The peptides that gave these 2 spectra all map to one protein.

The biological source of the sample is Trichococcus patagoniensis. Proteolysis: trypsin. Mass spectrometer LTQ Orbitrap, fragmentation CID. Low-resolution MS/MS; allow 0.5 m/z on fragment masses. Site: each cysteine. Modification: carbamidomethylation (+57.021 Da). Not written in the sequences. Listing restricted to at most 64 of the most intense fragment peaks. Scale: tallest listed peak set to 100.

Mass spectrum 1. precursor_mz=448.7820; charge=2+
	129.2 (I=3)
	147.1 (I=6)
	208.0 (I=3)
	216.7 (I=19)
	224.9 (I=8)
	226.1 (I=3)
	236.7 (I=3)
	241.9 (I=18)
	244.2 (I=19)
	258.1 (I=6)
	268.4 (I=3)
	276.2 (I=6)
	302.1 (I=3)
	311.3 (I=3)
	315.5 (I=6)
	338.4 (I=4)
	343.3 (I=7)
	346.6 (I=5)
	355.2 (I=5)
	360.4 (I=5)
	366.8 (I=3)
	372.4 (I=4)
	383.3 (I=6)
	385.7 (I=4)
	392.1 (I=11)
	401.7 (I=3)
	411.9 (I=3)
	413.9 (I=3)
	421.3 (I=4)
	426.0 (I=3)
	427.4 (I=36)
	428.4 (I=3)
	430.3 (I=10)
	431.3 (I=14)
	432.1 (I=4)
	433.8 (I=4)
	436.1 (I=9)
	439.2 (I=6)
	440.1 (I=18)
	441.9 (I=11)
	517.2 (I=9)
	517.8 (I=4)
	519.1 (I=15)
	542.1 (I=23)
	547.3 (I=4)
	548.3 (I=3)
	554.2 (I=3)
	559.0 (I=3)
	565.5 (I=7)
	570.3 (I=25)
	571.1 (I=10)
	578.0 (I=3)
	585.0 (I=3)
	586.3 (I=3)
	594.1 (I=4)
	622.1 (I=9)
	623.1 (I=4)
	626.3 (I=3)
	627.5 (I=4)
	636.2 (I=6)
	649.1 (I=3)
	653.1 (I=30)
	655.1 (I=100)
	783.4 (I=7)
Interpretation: IQIQAVPK
Probability: 0.99
Ion assignments: 147.1 y1 | 224.9 b2-NH3 | 241.9 b2 | 244.2 y2 | 355.2 b3 | 392.1 y7²⁺ | 542.1 y5 | 554.2 b5 | 636.2 b6-NH3 | 653.1 b6 | 655.1 y6 | 783.4 y7

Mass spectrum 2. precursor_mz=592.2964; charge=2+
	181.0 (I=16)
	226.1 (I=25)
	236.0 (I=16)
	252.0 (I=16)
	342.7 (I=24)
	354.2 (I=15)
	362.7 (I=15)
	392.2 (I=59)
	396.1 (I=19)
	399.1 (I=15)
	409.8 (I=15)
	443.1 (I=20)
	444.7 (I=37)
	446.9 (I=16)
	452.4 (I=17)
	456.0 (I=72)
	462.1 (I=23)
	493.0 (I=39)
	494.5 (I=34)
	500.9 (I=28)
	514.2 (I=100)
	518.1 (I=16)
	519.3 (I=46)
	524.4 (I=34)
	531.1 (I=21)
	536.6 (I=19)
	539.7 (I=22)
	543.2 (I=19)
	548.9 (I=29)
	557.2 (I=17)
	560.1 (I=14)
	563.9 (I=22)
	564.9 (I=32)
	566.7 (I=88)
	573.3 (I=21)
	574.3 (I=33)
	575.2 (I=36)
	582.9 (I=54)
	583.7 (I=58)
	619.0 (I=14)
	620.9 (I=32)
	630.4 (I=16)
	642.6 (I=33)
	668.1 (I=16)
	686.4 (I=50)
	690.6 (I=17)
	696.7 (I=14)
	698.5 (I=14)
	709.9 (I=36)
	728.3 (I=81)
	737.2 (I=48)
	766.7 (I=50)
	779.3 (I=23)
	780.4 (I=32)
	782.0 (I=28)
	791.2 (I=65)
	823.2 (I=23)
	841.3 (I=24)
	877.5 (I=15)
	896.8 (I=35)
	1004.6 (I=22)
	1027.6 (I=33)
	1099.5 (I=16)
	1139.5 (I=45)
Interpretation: GVWIYATDMK
Probability: 0.99
Ion assignments: 456.0 b4 | 514.2 y8²⁺ | 563.9 y9²⁺ | 564.9 y5 | 582.9 p-H2O²⁺ | 728.3 y6 | 791.2 b7 | 823.2 y7-H2O | 841.3 y7 | 1027.6 y8

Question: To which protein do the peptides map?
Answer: 23S rRNA (Guanosine2251-2'-O)-methyltransferase (C8U37_11167, A0A2T5IJJ1).

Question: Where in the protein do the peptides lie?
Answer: IQIQAVPK (86-93), GVWIYATDMK (207-216).

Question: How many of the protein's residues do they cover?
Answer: 6% coverage, from 18 of 282 residues.